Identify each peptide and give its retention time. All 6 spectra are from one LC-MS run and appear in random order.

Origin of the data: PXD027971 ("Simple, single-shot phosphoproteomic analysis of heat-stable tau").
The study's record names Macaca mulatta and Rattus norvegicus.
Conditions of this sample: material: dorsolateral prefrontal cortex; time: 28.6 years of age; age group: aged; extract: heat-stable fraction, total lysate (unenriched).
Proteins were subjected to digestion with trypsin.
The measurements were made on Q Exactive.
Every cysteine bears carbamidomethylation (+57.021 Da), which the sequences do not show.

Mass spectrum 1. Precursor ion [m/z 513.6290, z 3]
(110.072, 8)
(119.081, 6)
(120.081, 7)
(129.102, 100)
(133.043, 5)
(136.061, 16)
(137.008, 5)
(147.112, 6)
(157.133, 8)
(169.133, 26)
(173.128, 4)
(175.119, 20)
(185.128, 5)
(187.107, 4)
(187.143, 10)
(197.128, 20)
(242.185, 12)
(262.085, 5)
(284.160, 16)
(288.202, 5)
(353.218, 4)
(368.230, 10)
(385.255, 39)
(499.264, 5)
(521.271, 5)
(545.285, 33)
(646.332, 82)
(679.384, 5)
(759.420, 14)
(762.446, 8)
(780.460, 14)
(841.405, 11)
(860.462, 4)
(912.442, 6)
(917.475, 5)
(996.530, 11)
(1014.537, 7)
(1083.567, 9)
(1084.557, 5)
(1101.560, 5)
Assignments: [(175.12, "y1+"), (288.20, "y2+"), (385.26, "y3+"), (545.29, "y4+"), (646.33, "y5+"), (759.42, "y6+"), (860.46, "y7+"), (1014.54, "y9+"), (1101.56, "y10+"), (242.19, "b2+"), (780.46, "b8+"), (368.23, "y3-NH3+"), (996.53, "y9-H2O+"), (499.26, "y9-NH3++"), (1083.57, "y10-H2O+"), (762.45, "b8-H2O+"), (169.13, "int(PV-CO)"), (187.11, "int(VS)"), (197.13, "int(PV)"), (262.09, "int(TC)"), (284.16, "int(PVS)"), (133.04, "Imm-C(cam)")]
Best match: LKPVSPGTITCPLR (prob. 0.98)
RT (min): 97.2

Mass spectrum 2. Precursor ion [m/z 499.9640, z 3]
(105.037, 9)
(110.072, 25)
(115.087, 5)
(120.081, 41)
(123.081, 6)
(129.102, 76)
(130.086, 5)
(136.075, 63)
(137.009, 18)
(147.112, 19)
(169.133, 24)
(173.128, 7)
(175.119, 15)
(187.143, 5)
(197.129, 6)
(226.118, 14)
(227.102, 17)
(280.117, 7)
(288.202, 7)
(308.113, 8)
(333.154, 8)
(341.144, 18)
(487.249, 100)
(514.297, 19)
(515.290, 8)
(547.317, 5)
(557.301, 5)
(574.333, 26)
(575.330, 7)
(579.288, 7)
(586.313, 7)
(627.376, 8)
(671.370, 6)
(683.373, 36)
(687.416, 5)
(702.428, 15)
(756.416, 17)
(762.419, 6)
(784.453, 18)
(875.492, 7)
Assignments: [(147.11, "y1+"), (487.25, "y4+"), (586.31, "y5+"), (683.37, "y6+"), (574.33, "b5+"), (702.43, "b6+"), (129.10, "y1-H2O+"), (130.09, "y1-NH3+"), (557.30, "b5-NH3+"), (333.15, "int(FNA)"), (341.14, "int(PQD)"), (120.08, "Imm-F")]
Best match: KFNALKIPVPQDK (prob. 0.99)
RT (min): 117.3

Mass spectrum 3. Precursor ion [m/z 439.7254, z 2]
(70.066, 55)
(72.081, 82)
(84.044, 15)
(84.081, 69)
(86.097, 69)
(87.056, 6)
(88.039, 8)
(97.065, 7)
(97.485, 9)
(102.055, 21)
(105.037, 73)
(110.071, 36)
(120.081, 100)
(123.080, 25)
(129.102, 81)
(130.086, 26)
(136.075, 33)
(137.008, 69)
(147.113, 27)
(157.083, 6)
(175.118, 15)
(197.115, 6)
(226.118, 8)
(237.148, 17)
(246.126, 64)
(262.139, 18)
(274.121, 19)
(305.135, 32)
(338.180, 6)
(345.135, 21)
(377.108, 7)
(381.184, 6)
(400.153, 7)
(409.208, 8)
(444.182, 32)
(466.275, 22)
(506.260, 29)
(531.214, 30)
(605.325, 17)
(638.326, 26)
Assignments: [(147.11, "y1+"), (262.14, "y2+"), (409.21, "y3+"), (506.26, "y4+"), (605.33, "y5+"), (274.12, "b2+"), (129.10, "y1-H2O+"), (130.09, "y1-NH3+"), (246.13, "a2+"), (70.07, "Imm-P"), (72.08, "Imm-V"), (84.08, "Imm-K-NH3"), (86.10, "Imm-L/I"), (88.04, "Imm-D"), (120.08, "Imm-F")]
Best match: CIVPFDK (prob. 0.99)
RT (min): 86.3

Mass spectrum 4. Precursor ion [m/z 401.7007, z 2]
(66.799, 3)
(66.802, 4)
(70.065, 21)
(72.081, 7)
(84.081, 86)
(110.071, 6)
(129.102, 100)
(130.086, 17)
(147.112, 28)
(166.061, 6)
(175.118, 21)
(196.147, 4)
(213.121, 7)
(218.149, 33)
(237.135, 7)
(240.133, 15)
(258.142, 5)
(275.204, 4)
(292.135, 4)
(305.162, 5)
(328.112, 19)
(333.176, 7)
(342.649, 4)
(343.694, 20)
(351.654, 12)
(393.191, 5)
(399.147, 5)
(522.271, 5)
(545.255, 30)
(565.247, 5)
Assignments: [(147.11, "y1+"), (218.15, "y2+"), (333.18, "y3+"), (545.26, "y5+"), (258.14, "b2+"), (129.10, "y1-H2O+"), (130.09, "y1-NH3+"), (240.13, "b2-H2O+"), (393.19, "p-NH3++"), (328.11, "int(PDD)"), (399.15, "int(PDDA)"), (70.07, "Imm-P"), (84.08, "Imm-K-NH3")]
Best match: KEPDDAK (prob. 0.99)
RT (min): 12.8

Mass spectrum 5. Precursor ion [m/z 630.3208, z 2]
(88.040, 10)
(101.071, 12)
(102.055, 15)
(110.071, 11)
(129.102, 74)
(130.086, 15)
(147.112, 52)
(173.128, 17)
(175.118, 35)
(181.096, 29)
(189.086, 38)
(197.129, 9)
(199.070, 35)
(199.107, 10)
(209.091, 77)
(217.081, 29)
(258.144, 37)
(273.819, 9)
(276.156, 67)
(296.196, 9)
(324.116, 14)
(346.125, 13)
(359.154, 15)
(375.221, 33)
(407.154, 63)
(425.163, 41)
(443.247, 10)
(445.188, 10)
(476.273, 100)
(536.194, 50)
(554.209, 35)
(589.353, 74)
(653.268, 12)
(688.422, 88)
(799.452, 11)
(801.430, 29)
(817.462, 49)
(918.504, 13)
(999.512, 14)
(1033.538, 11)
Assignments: [(147.11, "y1+"), (276.16, "y2+"), (375.22, "y3+"), (476.27, "y4+"), (589.35, "y5+"), (688.42, "y6+"), (817.46, "y7+"), (918.50, "y8+"), (1033.54, "y9+"), (129.10, "y1-H2O+"), (130.09, "y1-NH3+"), (258.14, "y2-H2O+"), (799.45, "y7-H2O+"), (209.09, "b2-H2O+"), (324.12, "b3-H2O+"), (425.16, "b4-H2O+"), (554.21, "b5-H2O+"), (653.27, "b6-H2O+"), (102.06, "a1+"), (199.11, "a2+"), (189.09, "int(DT-CO)"), (199.07, "int(DT-H2O)"), (217.08, "int(DT)"), (346.13, "int(DTE)"), (443.25, "int(TEVI)"), (88.04, "Imm-D")]
Best match: EPDTEVITVEK (prob. 0.99)
RT (min): 68.3

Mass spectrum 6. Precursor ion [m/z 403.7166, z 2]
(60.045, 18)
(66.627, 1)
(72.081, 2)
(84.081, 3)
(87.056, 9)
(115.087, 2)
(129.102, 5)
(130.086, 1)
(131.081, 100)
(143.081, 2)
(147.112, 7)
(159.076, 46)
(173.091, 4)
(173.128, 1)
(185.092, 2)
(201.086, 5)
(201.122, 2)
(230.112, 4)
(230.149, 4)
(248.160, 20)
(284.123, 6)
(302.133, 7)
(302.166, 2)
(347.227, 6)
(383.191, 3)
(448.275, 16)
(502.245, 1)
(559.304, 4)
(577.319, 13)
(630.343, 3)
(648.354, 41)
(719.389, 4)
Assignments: [(147.11, "y1+"), (248.16, "y2+"), (347.23, "y3+"), (448.28, "y4+"), (577.32, "y5+"), (648.35, "y6+"), (719.39, "y7+"), (159.08, "b2+"), (230.11, "b3+"), (129.10, "y1-H2O+"), (130.09, "y1-NH3+"), (230.15, "y2-H2O+"), (559.30, "y5-H2O+"), (630.34, "y6-H2O+"), (60.05, "a1+"), (131.08, "a2+"), (115.09, "int(AA-CO)"), (143.08, "int(AA)"), (173.09, "int(AE-CO)"), (173.13, "int(TV-CO)"), (201.09, "int(AE)"), (201.12, "int(TV)"), (284.12, "int(AET-H2O)"), (302.13, "int(AET)"), (72.08, "Imm-V"), (84.08, "Imm-K-NH3")]
Best match: SAAETVTK (prob. 0.99)
RT (min): 19.5